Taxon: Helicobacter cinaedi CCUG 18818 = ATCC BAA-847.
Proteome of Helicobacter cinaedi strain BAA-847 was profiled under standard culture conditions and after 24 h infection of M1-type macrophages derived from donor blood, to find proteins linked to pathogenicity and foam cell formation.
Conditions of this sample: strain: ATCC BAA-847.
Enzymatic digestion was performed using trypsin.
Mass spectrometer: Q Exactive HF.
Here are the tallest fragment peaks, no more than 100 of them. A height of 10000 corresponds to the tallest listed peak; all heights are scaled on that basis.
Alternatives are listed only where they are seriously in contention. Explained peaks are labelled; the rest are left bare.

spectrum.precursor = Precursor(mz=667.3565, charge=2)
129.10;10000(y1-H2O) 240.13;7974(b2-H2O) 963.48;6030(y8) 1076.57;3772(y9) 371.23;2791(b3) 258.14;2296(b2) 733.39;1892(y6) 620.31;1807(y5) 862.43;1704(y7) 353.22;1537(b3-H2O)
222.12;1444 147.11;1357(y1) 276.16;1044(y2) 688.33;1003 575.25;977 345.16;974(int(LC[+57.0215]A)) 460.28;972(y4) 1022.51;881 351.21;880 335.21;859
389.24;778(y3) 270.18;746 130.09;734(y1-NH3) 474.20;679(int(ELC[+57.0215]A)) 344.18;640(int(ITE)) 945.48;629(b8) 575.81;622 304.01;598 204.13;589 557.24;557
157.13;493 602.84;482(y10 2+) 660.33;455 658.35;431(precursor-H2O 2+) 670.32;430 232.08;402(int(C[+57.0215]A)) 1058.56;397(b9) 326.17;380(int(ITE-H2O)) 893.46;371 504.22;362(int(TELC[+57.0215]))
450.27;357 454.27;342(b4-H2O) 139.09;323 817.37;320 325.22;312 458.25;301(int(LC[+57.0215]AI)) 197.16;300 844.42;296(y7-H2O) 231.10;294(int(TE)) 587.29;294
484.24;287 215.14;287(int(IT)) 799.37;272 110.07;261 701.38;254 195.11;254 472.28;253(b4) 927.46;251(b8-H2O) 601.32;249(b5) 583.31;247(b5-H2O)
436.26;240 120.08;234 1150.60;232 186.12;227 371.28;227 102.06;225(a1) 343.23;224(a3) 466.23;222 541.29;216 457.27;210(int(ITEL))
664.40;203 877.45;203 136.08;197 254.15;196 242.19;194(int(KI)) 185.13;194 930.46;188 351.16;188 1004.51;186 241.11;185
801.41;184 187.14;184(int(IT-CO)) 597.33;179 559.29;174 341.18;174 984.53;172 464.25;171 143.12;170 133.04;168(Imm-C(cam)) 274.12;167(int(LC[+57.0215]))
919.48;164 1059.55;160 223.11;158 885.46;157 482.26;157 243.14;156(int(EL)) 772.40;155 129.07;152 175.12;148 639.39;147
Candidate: EKITELC[+57.0215]AIEK
Certainty: 99%
PTMs: carbamidomethylation on C7; Molecular formula: C57H100N14O20S; Share of listed intensity explained: 73%; Backbone bonds with an ion: 10 of 10; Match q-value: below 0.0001; From protein: 5-methyltetrahydropteroyltriglutamate--homocysteine S-methyltransferase (metE, A0AAI8QHW5); Location: 348-358; Species: Helicobacter cinaedi
Apparently also in the isolation window: ALKENDTIVFGK (2+), giving b2 185.13, y2 204.13, y3 351.21, y4 450.27, y6 664.40, b9 984.53, y9 1022.51